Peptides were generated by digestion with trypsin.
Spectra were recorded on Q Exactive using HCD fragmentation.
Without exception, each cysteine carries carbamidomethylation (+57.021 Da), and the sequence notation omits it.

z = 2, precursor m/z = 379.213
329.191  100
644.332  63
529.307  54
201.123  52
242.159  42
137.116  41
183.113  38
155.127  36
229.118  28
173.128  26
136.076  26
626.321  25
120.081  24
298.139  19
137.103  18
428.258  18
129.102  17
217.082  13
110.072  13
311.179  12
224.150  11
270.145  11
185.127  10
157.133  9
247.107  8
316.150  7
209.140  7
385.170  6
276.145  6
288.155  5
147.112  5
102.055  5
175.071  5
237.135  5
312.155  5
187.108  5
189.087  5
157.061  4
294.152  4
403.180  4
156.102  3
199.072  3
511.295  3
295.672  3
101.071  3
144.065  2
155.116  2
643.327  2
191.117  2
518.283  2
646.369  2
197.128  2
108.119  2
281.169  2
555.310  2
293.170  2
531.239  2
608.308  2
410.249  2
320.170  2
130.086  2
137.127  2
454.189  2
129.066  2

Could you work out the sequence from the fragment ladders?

Converting the precursor at m/z 379.213 (2+) to neutral mass gives 756.411 Da.

From the C-terminus, the y series, with water plus one proton (19.018) as its origin:
y1 155.127: +136.109 = K(+8.01)
y2 242.159: +87.032 = S
y3 329.191: +87.032 = S
y4 428.258: +99.067 = V
y5 529.307: +101.049 = T
y6 644.332: +115.025 = D
From the last y ion to the intact peptide (MH+): 113.09 = L/I

The match is LDTVSSK(+8) (calculated mass 756.411 Da). Note that the steps do not separate L from I.

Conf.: 99%
Fragment ions: 137.116 is y1-H2O | 155.127 is y1 | 157.061 is int(SS-H2O) | 175.071 is int(SS) | 187.108 is int(VS) | 189.087 is int(DT-CO) | 199.072 is int(DT-H2O) | 201.123 is a2 | 217.082 is int(DT) | 224.150 is y2-H2O | 229.118 is b2 | 242.159 is y2 | 270.145 is int(TVS-H2O) | 288.155 is int(TVS) | 298.139 is int(DTV-H2O) | 311.179 is y3-H2O | 312.155 is b3-H2O | 316.150 is int(DTV) | 329.191 is y3 | 403.180 is int(DTVS) | 410.249 is y4-H2O | 428.258 is y4 | 511.295 is y5-H2O | 529.307 is y5 | 626.321 is y6-H2O | 644.332 is y6